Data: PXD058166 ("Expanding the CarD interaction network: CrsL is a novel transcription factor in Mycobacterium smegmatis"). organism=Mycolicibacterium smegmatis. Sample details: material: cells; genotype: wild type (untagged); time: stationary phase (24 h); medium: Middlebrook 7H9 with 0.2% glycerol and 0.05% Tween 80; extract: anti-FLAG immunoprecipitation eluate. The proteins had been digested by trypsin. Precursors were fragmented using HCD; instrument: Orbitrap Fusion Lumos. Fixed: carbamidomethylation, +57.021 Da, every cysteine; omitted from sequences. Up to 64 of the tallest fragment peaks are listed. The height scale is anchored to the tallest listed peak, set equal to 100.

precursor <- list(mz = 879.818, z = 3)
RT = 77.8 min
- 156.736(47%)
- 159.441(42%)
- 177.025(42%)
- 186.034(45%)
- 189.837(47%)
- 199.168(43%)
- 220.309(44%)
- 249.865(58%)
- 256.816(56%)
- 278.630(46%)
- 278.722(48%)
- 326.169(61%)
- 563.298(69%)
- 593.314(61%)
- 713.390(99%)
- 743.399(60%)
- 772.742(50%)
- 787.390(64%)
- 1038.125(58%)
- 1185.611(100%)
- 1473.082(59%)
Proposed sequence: DPLKFDAPQLLTLPDIFPNGLANK
Estimated probability: 0.60
Not ruled out: something else 0.40
Observed mass: 2636.432 Da
Peak annotations: b3 326.17 | b10 2+ 563.30 | y11 2+ 593.31 | y7 713.39 | b7 787.39 | y11 1185.61